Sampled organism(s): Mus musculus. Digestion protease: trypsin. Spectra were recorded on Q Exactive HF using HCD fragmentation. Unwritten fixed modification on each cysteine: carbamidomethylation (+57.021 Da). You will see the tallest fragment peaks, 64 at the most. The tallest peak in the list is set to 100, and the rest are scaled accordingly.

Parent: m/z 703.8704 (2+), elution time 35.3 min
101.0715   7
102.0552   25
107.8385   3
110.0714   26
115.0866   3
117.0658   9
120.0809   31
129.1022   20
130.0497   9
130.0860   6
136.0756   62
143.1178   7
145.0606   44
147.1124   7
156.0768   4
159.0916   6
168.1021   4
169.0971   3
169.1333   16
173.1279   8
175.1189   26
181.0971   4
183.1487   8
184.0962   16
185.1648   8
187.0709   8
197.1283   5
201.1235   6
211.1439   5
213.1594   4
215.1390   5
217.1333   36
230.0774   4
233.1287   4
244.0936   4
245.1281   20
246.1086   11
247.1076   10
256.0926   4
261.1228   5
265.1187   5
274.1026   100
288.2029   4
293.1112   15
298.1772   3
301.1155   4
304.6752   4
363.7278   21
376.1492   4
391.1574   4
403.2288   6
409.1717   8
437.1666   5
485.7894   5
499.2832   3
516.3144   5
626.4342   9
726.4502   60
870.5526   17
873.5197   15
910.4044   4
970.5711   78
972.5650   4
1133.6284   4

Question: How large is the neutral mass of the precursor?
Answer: Mass (neutral) 1405.726 Da, computed as (m/z − 1.00728) × 2.

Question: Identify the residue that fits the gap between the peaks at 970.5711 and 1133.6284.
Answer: Delta = 163.0573; match: tyrosine (Y) (residue mass 163.0633).

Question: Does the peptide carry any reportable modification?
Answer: Yes. Reportable: succinylation on K10.

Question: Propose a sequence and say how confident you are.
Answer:
* SGEYPFPLIK[+100.0160]R: 0.99

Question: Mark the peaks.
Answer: 102.0552 (E immonium); 117.0658 (a2); 120.0809 (F immonium); 136.0756 (Y immonium); 145.0606 (b2); 175.1189 (y1); 183.1487 (PL-CO internal); 187.0709 (GE internal); 211.1439 (PL internal); 217.1333 (PF-CO internal); 233.1287 (YP-CO internal); 245.1281 (PF internal); 246.1086 (a3); 256.0926 (b3-H2O); 261.1228 (YP internal); 265.1187 (EY-CO internal); 274.1026 (b3); 293.1112 (EY internal); 363.7278 (y5^2+); 403.2288 (y2); 409.1717 (a4); 437.1666 (b4); 485.7894 (y7^2+); 499.2832 (y3-NH3); 516.3144 (y3); 726.4502 (y5); 873.5197 (y6); 970.5711 (y7); 1133.6284 (y8)

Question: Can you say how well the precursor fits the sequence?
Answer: With a calculated m/z of 703.8694, the error comes to +1.5 ppm.

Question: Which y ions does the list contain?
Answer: y1, y2, y3, y5, y6, y7 and y8.

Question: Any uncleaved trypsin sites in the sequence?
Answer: No.